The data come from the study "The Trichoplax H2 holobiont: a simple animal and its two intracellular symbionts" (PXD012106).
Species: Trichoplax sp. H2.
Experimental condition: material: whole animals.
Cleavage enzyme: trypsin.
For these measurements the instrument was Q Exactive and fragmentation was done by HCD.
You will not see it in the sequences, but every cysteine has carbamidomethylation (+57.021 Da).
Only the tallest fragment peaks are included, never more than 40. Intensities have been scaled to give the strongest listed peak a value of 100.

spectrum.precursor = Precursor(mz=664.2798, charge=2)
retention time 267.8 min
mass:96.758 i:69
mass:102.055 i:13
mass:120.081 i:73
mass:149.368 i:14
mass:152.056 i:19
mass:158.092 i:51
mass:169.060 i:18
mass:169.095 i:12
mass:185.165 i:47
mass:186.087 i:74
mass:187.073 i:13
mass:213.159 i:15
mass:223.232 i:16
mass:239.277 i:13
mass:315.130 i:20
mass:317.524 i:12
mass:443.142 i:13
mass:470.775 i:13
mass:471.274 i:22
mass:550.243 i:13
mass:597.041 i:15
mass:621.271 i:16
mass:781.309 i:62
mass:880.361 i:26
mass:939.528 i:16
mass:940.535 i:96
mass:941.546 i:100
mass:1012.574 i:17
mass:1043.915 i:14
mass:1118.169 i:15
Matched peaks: {"immonium E": 102.055, "immonium F": 120.081, "y1-NH3": 158.092, "y4": 550.243, "y5": 621.271, "y6": 781.309, "y7": 880.361}
Match: GGFGEVCACQSR 90%
PTMs: only the fixed ones | Theoretical neutral mass: 1326.5445 Da | Precursor mass error: +0.4 ppm | Bonds covered: 4 of 11 | Protein: G protein-coupled receptor kinase (TRIADDRAFT_28308, B3S3B4) | Location: 196-207 | Precursor neutral mass: 1326.545 Da